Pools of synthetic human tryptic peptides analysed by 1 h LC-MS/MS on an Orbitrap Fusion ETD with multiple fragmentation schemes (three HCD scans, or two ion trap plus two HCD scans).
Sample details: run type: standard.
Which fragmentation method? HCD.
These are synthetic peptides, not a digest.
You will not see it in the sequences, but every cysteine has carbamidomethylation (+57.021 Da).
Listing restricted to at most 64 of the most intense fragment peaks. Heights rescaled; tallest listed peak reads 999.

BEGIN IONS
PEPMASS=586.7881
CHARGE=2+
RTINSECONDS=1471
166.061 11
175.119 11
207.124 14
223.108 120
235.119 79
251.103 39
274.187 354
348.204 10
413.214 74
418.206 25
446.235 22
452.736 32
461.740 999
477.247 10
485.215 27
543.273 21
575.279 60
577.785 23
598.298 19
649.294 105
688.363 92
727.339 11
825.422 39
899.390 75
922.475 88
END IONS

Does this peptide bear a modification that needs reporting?
None.

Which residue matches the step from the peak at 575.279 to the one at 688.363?
gap=113.084; residue=leucine or isoleucine (L/I); residue mass=113.084

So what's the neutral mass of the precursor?
Neutral mass = 2 × (m/z − 1.00728) = 1171.562 Da.

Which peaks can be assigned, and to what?
175.119: y1 +R, 274.187: y2 +V, 446.235: y4 +GD, 575.279: y5 +E, 688.363: y6 +L, 825.422: y7 +H, 413.214: y7 2+, 922.475: y8 +P, 461.740: y8 2+, 543.273: y9 2+ +Y, 251.103: b2 +SY, 485.215: b4 +PH, 598.298: b5 +L, 727.339: b6 +E, 899.390: b8 +GD, 452.736: y8-H2O 2+, 223.108: a2, 577.785: prec-H2O 2+, 207.124: int(PH-CO), 235.119: int(PH), 348.204: int(PHL), 477.247: int(PHLE), 649.294: int(PHLEGD)

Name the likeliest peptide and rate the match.
SYPHLEGDVR
Conf.: 99%
Alternatives: none in contention

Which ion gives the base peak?
For m/z 461.740, the assignment is y8 2+: the last 8 residues (PHLEGDVR), charge 2+.

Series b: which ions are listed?
b2, b4, b5, b6 and b8.